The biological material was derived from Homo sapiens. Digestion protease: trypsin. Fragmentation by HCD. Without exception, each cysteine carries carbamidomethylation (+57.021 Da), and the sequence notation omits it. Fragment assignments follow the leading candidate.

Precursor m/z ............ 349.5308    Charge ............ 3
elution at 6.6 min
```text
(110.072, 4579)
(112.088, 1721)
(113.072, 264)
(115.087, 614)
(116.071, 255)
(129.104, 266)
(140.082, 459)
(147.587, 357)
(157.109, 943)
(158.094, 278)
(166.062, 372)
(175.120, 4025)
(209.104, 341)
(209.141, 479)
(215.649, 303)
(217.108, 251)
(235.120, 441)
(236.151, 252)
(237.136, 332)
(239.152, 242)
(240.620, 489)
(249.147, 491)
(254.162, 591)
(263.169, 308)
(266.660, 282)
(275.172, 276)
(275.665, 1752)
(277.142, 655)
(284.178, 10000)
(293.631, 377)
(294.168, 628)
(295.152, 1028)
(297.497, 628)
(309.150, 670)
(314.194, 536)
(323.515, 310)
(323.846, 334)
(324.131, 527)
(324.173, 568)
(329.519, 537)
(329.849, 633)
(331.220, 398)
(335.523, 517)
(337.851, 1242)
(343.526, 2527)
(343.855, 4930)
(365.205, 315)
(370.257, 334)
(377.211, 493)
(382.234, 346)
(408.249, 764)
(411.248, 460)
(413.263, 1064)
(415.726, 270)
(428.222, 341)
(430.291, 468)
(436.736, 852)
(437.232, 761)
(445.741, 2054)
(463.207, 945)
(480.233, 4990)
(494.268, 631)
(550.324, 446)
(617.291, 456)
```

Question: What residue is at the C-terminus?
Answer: It is arginine (R).

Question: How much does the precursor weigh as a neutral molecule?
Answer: Using (m/z − 1.00728) × 3, the mass is 1045.571 Da.

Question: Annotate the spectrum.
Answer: y(1) = 175.120; y(2) = 331.220; y(3) = 430.291; y(3)^2+ = 215.649; y(4)^2+ = 284.178; y(6)^2+ = 377.211; y(7)^2+ = 445.741; y(7)^3+ = 297.497; b(2) = 294.168; b(2)^2+ = 147.587; b(3) = 365.205; b(4) = 480.233; b(4)^2+ = 240.620; b(5) = 617.291; b(5)^2+ = 309.150; b(7)^2+ = 436.736; y(1)-H2O = 157.109; y(1)-NH3 = 158.094; y(2)-NH3 = 314.194; y(3)-NH3 = 413.263; y(4)-NH3 = 550.324; y(4)-NH3^2+ = 275.665; y(7)-NH3^2+ = 437.232; b(2)-NH3 = 277.142; b(4)-NH3 = 463.207; b(7)-NH3^2+ = 428.222; precursor-H2O^3+ = 343.526; precursor-NH3^3+ = 343.855; int HA = 209.104; int HV-CO = 209.141; int HV = 237.136; int HAD = 324.131; immonium H = 110.072; immonium R-NH3 = 112.088

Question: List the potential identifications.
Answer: RHADHVRR - 99%